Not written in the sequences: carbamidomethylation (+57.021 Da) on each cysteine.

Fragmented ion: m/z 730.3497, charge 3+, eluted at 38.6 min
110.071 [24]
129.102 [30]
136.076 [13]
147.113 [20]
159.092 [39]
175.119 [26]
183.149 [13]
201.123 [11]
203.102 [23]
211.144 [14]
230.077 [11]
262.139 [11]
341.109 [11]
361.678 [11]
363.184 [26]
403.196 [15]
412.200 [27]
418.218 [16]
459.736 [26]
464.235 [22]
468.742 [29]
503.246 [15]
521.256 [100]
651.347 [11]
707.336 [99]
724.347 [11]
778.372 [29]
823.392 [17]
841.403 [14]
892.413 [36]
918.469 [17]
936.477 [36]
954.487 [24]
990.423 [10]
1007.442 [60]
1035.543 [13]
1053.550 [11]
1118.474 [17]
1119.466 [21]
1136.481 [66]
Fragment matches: y1 +K (147.113), y2 +D (262.139), y3 +T (363.184), y4 +T (464.235), y5 +G (521.256), y6 +W (707.336), y7 +A (778.372), y8 +N (892.413), y9 +D (1007.442), y10 +E (1136.481), b2 +IP (211.144), b6 (651.347), b9 +TTT (954.487), b10 +V (1053.550), y1-H2O (129.102), y5-H2O (503.246), y9-NH3 (990.423), y10-H2O (1118.474), y10-NH3 (1119.466), b8-H2O^2+ (418.218), b9-H2O (936.477), b9-H2O^2+ (468.742), b10-H2O (1035.543), a2 (183.149), p-H2O^3+ (724.347), internal TV (201.123), internal TT (203.102), internal DN (230.077), imm(H) (110.071), imm(W) (159.092)
Call: IPTTHTTTTVEDNAWGTTDK
Probability correct: 99%
Formula: C93H145N25O36 | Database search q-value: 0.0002 | Protein match: (rape) hypothetical protein (DARMORV10_A03P40220.1, A0A816W1T1) | Residues: 52-71 | Species: Brassica napus

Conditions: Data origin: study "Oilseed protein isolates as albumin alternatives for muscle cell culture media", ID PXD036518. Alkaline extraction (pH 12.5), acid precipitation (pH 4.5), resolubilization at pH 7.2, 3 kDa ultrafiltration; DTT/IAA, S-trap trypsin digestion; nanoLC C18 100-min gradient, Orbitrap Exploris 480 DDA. Conditions of this sample: organism: Brassica napus; material: rapeseed protein isolate; extract: alkaline extraction, acid precipitation, soluble at pH 7.2, ultrafiltration 3 kDa. The protease here was trypsin. MS2 spectra: HCD, acquired on Orbitrap Exploris 480.